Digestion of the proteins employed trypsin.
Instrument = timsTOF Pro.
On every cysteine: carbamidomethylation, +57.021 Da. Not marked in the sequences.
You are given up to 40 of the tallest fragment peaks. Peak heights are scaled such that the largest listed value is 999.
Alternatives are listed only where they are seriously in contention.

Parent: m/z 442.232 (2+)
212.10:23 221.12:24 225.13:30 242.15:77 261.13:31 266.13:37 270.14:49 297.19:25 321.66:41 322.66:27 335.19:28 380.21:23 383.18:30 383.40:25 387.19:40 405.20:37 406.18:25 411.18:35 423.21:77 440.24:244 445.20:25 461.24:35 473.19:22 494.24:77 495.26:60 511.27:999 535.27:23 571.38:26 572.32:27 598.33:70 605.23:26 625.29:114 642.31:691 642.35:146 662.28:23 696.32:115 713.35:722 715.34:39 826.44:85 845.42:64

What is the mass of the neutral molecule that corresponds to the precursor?
882.449 Da [(m/z − 1.00728) × 2].

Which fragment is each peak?
  440.24 y3
  511.27 y4
  642.31 y5
  321.66 y5++
  713.35 y6
  826.44 y7
  242.15 b3
  423.21 y3-NH3
  494.24 y4-NH3
  625.29 y5-NH3
  696.32 y6-NH3
  266.13 HQ internal
  411.18 AMAH internal

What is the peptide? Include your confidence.
GLAMAHQR
Match confidence: near certain, 99%
Also possible: none found

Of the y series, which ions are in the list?
y3, y4, y5, y6 and y7.

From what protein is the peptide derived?
Glutathione hydrolase proenzyme (CCNA_00103, A0A0H3C2R7), residues 142 to 149.